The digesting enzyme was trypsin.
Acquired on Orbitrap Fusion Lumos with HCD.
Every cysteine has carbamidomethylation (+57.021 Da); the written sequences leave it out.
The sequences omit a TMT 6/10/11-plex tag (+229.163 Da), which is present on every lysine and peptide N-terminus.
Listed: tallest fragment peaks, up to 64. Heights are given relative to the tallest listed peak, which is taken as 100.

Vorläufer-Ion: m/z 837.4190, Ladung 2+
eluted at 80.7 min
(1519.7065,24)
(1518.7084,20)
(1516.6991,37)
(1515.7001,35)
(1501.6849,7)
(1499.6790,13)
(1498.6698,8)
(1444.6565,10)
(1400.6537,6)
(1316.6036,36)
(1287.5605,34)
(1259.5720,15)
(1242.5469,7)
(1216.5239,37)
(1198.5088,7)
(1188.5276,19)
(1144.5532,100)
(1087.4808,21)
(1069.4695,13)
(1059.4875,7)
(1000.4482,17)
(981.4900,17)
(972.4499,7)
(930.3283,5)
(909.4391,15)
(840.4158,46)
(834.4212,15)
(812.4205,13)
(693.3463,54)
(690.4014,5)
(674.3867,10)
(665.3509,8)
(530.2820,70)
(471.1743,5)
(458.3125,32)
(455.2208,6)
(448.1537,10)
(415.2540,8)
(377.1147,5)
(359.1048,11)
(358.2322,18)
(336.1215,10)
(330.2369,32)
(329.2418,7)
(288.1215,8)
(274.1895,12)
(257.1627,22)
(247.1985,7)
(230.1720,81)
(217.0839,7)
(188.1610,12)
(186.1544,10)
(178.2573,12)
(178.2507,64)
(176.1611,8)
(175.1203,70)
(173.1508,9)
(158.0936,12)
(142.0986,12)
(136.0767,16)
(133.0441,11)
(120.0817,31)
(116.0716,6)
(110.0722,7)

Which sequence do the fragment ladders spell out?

The precursor, m/z 837.4190 with charge state 2+, has neutral mass 1672.823 Da.

y ladder, starting at 19.018 for water plus a proton, read from the C-terminus:
y1 175.1203: +156.1025 = R
y2 274.1895: +99.0692 = V
y4 458.3125: +184.1230 = a mass that would fit A + L/I
y6 674.3867: +216.0742 = a mass that would fit D + T, or E + S
y7 834.4212: +160.0345 = C(+57.02)
y8 981.4900: +147.0688 = F
y9 1144.5532: +163.0632 = Y
y10 1259.5720: +115.0188 = D
y11 1316.6036: +57.0316 = G
MH+ - last y ion: 357.23 = Q with the terminal +229.16

Start at 1.007 (a proton) and follow the b series from the N-terminus:
b1 358.2322: +357.2249 = Q with the terminal +229.16
b2 415.2540: +57.0218 = G
b3 530.2820: +115.0280 = D
b4 693.3463: +163.0643 = Y
b5 840.4158: +147.0695 = F
b6 1000.4482: +160.0324 = C(+57.02)
b7 1087.4808: +87.0326 = S
b8 1216.5239: +129.0431 = E
b9 1287.5605: +71.0366 = A
b10 1400.6537: +113.0932 = L/I
Going from the last b ion to the whole peptide (MH+ minus water): 255.17 = a mass that would fit R + V

For the matched peptide, QGDYFCSEAIVR, the calculated mass is 1672.808 Da. The steps do not tell L from I, so the letters chosen there are not shown by the ladders.

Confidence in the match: high
Peak assignments: 120.0817: imm. F, 133.0441: imm. C(cam), 136.0767: imm. Y, 158.0936: y1-17, 175.1203: y1, 217.0839: SE internal, 230.1720: cleaved tag, 257.1627: y2-17, 274.1895: y2, 288.1215: SEA internal, 330.2369: a1, 336.1215: GDY internal, 358.2322: b1, 359.1048: CSE-18 internal, 377.1147: CSE internal, 415.2540: b2, 448.1537: CSEA internal, 458.3125: y4, 471.1743: YFC internal, 530.2820: b3, 665.3509: a4, 674.3867: y6, 693.3463: b4, 812.4205: a5, 834.4212: y7, 840.4158: b5, 972.4499: a6, 981.4900: y8, 1000.4482: b6, 1059.4875: a7, 1069.4695: b7-18, 1087.4808: b7, 1144.5532: y9, 1188.5276: a8, 1198.5088: b8-18, 1216.5239: b8, 1242.5469: y10-17, 1259.5720: y10, 1287.5605: b9, 1316.6036: y11, 1400.6537: b10